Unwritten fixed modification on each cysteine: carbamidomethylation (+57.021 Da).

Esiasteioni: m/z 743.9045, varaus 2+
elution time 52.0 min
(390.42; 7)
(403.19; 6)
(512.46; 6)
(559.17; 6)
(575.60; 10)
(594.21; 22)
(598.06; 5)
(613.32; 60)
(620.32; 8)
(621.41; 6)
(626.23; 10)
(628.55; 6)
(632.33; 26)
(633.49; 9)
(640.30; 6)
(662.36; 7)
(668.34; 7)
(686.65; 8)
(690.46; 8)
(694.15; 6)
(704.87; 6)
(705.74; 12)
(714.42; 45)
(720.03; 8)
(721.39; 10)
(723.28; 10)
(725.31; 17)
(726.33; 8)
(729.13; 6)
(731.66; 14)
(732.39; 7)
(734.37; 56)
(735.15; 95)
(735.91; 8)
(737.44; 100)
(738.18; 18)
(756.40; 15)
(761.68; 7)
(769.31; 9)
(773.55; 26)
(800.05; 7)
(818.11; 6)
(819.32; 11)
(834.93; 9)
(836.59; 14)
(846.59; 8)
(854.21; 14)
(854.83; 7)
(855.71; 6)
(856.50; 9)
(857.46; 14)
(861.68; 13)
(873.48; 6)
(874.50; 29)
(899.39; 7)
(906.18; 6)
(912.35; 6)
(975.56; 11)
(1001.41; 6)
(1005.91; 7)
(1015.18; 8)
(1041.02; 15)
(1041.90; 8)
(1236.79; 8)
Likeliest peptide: ALDVLNFTPLNNR (confidence 99%)
PTMs: none
Intensity explained: 36%
Residues the ladder does not order: A1-L5, P9-L10, N11-R13
Assignments:
* 403.19 = y3
* 512.46 = b5
* 613.32 = y5
* 626.23 = b6
* 714.42 = y6
* 735.15 = precursor-H2O^2
* 756.40 = b7-NH3
* 773.55 = b7
* 856.50 = b8-H2O
* 857.46 = b8-NH3
* 861.68 = y7
* 874.50 = b8
* 975.56 = y8

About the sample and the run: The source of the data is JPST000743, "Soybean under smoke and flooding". Experimental condition: organism: Glycine max. The proteins underwent trypsin digestion. MS used: LTQ Orbitrap. Fragments were measured at unit resolution, so match them within 0.5 m/z.